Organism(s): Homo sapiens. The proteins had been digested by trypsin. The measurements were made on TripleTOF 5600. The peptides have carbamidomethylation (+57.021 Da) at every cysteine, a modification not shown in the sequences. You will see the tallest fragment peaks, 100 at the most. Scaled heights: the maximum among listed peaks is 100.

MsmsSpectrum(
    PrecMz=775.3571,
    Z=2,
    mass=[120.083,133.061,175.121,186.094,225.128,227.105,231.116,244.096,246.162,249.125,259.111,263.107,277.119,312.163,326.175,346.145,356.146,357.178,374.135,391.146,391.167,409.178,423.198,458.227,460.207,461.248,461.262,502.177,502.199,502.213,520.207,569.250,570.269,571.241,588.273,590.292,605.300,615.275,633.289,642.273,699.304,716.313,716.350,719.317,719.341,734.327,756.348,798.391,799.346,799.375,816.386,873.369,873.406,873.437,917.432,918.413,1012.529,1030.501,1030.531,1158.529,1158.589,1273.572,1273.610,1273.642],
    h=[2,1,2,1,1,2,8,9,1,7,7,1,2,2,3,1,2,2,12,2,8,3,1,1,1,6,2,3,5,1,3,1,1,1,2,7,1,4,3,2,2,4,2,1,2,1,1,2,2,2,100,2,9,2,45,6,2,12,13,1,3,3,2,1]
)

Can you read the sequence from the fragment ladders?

The precursor has m/z 775.3571 and charge 2+, which gives a neutral mass of 1548.700 Da.

The y ions, taken from the C-terminus, build up from water plus a proton (19.018):
y1 175.121: +156.103 = R
y2 246.162: +71.041 = A
y4 461.248: +215.086 = possibly N + T, or Q + S (order not shown)
y5 590.292: +129.044 = E
y6 719.341: +129.049 = E
y7 816.386: +97.045 = P
y8 917.432: +101.046 = T
y9 1030.531: +113.099 = L/I
y10 1158.589: +128.058 = Q
y11 1273.610: +115.021 = D
The last y ion falls 276.10 short of MH+, which corresponds to possibly E + F, or E + M(+15.99) (order not shown)

In the b series, reading runs from the N-terminus and begins at a proton (1.007):
b2 277.119: +276.112 = possibly E + F (order not shown)
b4 520.207: +243.088 = possibly D + Q, or E + N, or G + W (order not shown)
b5 633.289: +113.082 = L/I
b6 734.327: +101.038 = T

What the steps support is [276.112]DQLTPEE[215.086]AR; they leave the rest open. L = Leu or Ile.

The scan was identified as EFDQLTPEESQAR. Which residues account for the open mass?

- EF: calculated 276.111, observed 276.112
- SQ: calculated 215.091, observed 215.086
The peptide's calculated mass is 1548.706 Da.

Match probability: 99%
Interpreted peaks: 816.386 is y7, 917.432 is y8, 1030.531 is y9, 374.135 is b3-18, 244.096 is internal DQ, 391.167 is internal FDQ, 259.111 is b2-18, 590.292 is y5, 249.125 is a2, 461.248 is y4, 502.199 is b4-18, 615.275 is b5-18, 716.313 is b6-18, 633.289 is b5, 1158.589 is y10, 520.207 is b4, 799.346 is y7-17, 277.119 is b2, 227.105 is internal PE, 120.083 is imm. F, 719.341 is y6, 357.178 is internal DQL, 356.146 is internal PEE, 1273.610 is y11, 175.121 is y1, 798.391 is y7-18, 642.273 is internal PEESQA, 1012.529 is y9-18, 246.162 is y2, 605.300 is a5, 571.241 is internal PEESQ, 734.327 is b6, 458.227 is internal DQLT